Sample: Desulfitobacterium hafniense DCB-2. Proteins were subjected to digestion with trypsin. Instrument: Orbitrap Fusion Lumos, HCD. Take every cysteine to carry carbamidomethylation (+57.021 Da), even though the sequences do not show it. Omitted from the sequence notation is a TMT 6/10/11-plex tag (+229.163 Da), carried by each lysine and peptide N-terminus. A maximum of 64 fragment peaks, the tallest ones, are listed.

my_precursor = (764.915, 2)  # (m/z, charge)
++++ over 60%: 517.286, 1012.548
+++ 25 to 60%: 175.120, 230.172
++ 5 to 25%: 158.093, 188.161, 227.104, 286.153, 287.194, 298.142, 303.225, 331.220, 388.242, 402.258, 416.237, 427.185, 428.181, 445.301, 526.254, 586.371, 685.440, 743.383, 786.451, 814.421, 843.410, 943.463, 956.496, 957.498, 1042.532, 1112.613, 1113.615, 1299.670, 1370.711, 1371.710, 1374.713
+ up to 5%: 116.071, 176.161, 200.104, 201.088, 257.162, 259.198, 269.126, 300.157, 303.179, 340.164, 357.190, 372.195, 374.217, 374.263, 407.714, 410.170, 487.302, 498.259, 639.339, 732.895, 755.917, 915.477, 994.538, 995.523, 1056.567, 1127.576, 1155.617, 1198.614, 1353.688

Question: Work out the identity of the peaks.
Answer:
* 175.120 = y1 +R
* 303.179 = y2 +Q
* 374.217 = y3 +A
* 487.302 = y4 +L
* 586.371 = y5 +V
* 786.451 = y7 +AE
* 1012.548 = y9 +PE
* 1127.576 = y10 +D
* 1198.614 = y11 +A
* 331.220 = b1 +T
* 402.258 = b2 +A
* 517.286 = b3 +D
* 743.383 = b5 +PE
* 814.421 = b6 +A
* 943.463 = b7 +E
* 1042.532 = b8 +V
* 1155.617 = b9 +L
* 158.093 = y1-NH3
* 286.153 = y2-NH3
* 357.190 = y3-NH3
* 994.538 = y9-H2O
* 995.523 = y9-NH3
* 303.225 = a1
* 374.263 = a2
* 755.917 = precursor-H2O^2
* 200.104 = int AQ
* 201.088 = int EA
* 227.104 = int PE
* 298.142 = int PEA
* 300.157 = int AEV
* 427.185 = int PEAE
* 526.254 = int PEAEV
* 639.339 = int PEAEVL
* 230.172 = tag ion

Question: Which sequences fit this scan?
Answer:
  TADPEAEVLAQR, near certain
Probably co-isolated: GEPGTGDIVQAVR/2 at m/z 764.42, with b2 416.237, y6 685.440, b7 843.410, b8 956.496, y11 1112.613